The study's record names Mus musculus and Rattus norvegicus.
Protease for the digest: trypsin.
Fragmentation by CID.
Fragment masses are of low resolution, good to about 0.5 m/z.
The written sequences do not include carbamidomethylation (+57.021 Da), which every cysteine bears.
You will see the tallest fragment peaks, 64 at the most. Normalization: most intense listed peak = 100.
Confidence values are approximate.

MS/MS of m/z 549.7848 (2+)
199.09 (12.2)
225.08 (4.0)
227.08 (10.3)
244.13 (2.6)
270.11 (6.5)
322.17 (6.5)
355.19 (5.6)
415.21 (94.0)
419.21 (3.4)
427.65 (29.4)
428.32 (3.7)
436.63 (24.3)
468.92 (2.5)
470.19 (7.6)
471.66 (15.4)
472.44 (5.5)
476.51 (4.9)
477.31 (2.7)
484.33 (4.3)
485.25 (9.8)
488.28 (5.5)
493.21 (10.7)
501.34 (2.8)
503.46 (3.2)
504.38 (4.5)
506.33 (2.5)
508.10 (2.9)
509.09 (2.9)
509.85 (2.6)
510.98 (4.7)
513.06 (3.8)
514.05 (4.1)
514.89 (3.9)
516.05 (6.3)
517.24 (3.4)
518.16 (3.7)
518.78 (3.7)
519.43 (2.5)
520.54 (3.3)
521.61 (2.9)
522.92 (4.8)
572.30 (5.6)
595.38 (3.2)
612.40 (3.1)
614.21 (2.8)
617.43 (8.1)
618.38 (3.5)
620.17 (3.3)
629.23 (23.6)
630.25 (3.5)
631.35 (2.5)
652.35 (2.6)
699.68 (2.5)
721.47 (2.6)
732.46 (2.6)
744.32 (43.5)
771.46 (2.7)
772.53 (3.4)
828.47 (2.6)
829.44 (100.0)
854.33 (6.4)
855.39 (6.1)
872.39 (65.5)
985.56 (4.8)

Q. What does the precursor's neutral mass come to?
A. Neutral mass = 2 × (m/z − 1.00728) = 1097.555 Da.

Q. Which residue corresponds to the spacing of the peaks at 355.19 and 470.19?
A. The two peaks differ by 115.00; this matches aspartate (D), residue mass 115.03.

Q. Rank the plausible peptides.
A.
1. ILQDGSYFR - 0.99

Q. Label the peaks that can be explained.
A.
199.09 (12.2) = a2
225.08 (4.0) = ?
227.08 (10.3) = b2
244.13 (2.6) = ?
270.11 (6.5) = ?
322.17 (6.5) = y2
355.19 (5.6) = b3
415.21 (94.0) = ?
419.21 (3.4) = ?
427.65 (29.4) = y7-H2O++
428.32 (3.7) = ?
436.63 (24.3) = y7++
468.92 (2.5) = ?
470.19 (7.6) = b4
471.66 (15.4) = ?
472.44 (5.5) = ?
476.51 (4.9) = ?
477.31 (2.7) = ?
484.33 (4.3) = ?
485.25 (9.8) = y3
488.28 (5.5) = ?
493.21 (10.7) = y8++
501.34 (2.8) = ?
503.46 (3.2) = ?
504.38 (4.5) = ?
506.33 (2.5) = ?
508.10 (2.9) = ?
509.09 (2.9) = ?
509.85 (2.6) = ?
510.98 (4.7) = ?
513.06 (3.8) = ?
514.05 (4.1) = ?
514.89 (3.9) = ?
516.05 (6.3) = ?
517.24 (3.4) = ?
518.16 (3.7) = ?
518.78 (3.7) = ?
519.43 (2.5) = ?
520.54 (3.3) = ?
521.61 (2.9) = ?
522.92 (4.8) = ?
572.30 (5.6) = y4
595.38 (3.2) = ?
612.40 (3.1) = ?
614.21 (2.8) = b6
617.43 (8.1) = ?
618.38 (3.5) = ?
620.17 (3.3) = ?
629.23 (23.6) = y5
630.25 (3.5) = y5 isotope
631.35 (2.5) = ?
652.35 (2.6) = ?
699.68 (2.5) = ?
721.47 (2.6) = ?
732.46 (2.6) = ?
744.32 (43.5) = y6
771.46 (2.7) = ?
772.53 (3.4) = ?
828.47 (2.6) = ?
829.44 (100.0) = ?
854.33 (6.4) = y7-H2O
855.39 (6.1) = ?
872.39 (65.5) = y7
985.56 (4.8) = ?

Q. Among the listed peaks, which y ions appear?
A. y2, y3, y4, y5, y6, y7 and y8.

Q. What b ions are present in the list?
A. b2, b3, b4 and b6.

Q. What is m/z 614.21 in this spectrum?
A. Peak m/z 614.21 -> b6: the first 6 residues (ILQDGS), charge 1+.